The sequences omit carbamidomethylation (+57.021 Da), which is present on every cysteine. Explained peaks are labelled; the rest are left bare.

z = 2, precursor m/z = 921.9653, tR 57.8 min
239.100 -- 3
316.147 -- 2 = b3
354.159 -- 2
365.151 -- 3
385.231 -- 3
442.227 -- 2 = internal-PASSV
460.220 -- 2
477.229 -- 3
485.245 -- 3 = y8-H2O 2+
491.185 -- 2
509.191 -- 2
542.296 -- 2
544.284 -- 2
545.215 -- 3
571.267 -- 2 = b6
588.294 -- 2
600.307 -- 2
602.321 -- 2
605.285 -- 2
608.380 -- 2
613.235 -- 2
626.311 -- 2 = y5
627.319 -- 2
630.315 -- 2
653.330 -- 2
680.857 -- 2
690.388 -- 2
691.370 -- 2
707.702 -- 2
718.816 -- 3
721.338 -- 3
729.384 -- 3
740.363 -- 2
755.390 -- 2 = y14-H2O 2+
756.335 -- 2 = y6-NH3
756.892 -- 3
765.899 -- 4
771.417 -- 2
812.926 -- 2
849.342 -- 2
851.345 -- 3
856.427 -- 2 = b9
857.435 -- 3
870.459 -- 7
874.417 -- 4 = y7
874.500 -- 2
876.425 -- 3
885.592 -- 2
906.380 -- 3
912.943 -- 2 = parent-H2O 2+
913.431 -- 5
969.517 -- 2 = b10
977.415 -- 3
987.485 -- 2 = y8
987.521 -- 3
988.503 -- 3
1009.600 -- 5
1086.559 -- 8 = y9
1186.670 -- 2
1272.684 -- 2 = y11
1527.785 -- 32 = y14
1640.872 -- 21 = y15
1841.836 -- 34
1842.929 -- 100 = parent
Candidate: SDLPASSVVITFHNEAR
Reliability: very likely
Not ruled out: none close
PTMs: none
Elemental formula: C80H127N23O27
Monoisotopic mass: 1841.9272 Da
Share of listed intensity explained: 56%
Bond coverage: 7 of 16
Source protein: Polypeptide N-acetylgalactosaminyltransferase (galnt2, A0A8D0CTY6)
Residues: 121-137
Observed mass: 1841.916 Da

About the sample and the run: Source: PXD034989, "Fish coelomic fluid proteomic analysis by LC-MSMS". Digestion was done with trypsin. The instrument used was timsTOF Pro.